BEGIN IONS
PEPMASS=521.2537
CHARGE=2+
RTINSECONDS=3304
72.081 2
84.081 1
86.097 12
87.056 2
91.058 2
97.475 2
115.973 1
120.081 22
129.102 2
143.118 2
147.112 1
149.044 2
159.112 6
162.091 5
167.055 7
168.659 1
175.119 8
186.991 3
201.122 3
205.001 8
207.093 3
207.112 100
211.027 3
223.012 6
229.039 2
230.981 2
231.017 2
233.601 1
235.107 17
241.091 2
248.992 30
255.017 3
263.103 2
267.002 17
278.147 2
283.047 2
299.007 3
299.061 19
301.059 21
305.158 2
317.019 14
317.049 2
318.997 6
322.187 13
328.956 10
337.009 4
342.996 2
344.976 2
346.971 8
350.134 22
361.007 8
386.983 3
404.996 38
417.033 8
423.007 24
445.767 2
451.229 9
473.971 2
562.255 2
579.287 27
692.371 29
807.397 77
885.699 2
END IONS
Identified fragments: 86.10: L/I immonium; 120.08: F immonium; 175.12: y1; 207.11: a2; 235.11: b2; 263.10: int. FD; 305.16: y2-NH3; 322.19: y2; 350.13: b3; 451.23: y3; 562.26: y4-NH3; 579.29: y4; 692.37: y5; 807.40: y6
Best match: SFDLQEFR (confidence 99%)
Intensity explained: 53%; Cleavages seen: 6 of 7; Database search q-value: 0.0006; Neutral mass: 1040.493 Da; Order not shown by the fragments: S1-F2

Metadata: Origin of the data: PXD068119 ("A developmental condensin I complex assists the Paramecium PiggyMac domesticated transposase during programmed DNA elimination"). Sample source (organism): Paramecium tetraurelia. Proteins were subjected to digestion with trypsin. Analysis was carried out on timsTOF Pro 2.